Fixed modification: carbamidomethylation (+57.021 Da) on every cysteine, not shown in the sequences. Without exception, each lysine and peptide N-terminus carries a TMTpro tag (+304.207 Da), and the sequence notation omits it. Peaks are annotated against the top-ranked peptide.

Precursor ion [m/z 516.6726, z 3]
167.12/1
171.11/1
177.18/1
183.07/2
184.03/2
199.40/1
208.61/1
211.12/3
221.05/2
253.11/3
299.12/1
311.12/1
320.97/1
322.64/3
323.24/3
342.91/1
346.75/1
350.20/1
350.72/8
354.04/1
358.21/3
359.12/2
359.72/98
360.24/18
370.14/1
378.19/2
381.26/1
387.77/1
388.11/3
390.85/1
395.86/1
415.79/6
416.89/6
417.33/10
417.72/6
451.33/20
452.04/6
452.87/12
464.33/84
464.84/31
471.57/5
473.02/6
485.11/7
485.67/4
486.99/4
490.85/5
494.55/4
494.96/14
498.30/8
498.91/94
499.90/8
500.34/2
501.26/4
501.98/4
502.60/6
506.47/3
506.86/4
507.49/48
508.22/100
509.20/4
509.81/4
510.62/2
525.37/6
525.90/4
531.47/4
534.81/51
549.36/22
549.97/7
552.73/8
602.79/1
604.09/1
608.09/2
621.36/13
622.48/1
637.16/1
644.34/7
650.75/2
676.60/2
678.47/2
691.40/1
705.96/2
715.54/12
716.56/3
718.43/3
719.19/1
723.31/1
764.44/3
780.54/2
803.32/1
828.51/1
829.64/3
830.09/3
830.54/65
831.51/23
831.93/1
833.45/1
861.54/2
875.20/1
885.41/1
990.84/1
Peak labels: 451.33 = y1 +K | 508.22 = y2 +G | 621.36 = y3 +L | 718.43 = y4 +P | 359.72 = y4++ | 417.33 = y5++ +D | 452.87 = y6++ +A | 531.47 = b2 +LL | 715.54 = b4 +IA | 358.21 = b4++ | 830.54 = b5 +D | 415.79 = b5++ | 464.33 = b6++ +P | 549.36 = b8++ +LG | 350.72 = y4-H2O++ | 622.48 = y3 iso1 | 716.56 = b4 iso1 | 831.51 = b5 iso1
Candidate: LLIADPLGK 0.99
PTMs: only the fixed ones; Precursor error: +1.0 ppm; Precursor neutral mass: 1546.996 Da; Residues the ladder does not order: L1-L2

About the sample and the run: Sample organism: Streptomyces formicae. Conditions of this sample: material: whole-cell biomass; medium: SFM agar; time: 5 days growth. Peptides were produced with trypsin as the protease. Mass spectrometer: Orbitrap Eclipse. Fragmentation method: CID. Fragment m/z values are accurate only to about 0.5.